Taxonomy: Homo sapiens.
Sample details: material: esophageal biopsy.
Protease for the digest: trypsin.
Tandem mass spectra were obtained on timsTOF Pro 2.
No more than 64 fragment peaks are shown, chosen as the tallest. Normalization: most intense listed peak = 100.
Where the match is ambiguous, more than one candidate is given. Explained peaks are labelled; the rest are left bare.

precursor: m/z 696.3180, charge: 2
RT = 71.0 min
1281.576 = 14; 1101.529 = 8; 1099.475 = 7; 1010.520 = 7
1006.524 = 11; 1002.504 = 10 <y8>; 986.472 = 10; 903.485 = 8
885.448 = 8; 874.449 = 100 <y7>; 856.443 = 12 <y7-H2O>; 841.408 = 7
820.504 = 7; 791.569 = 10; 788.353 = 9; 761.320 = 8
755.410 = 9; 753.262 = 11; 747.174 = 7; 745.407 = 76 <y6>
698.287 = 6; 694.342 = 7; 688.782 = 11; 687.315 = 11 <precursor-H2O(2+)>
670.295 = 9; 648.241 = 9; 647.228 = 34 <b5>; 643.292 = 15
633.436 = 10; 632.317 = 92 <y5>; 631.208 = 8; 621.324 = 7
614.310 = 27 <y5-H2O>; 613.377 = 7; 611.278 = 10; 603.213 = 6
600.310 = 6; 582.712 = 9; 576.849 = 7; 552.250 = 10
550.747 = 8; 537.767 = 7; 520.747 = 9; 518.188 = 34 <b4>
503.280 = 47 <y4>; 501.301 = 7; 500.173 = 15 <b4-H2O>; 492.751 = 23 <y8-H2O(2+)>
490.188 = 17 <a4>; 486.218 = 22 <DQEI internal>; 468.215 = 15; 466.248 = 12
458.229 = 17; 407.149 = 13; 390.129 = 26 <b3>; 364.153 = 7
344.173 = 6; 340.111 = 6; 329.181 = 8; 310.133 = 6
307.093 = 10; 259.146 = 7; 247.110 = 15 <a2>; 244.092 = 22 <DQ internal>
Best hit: [-17.0265]-QYDQEIENLEK [near certain, 99%]
Modified residues: cyclisation to pyroglutamate on the N-terminus
Theoretical neutral mass: 1390.6252 Da
Share of listed intensity explained: 58%
Precursor neutral mass: 1390.621 Da
Order taken from the database: Q1-D3, N8-K11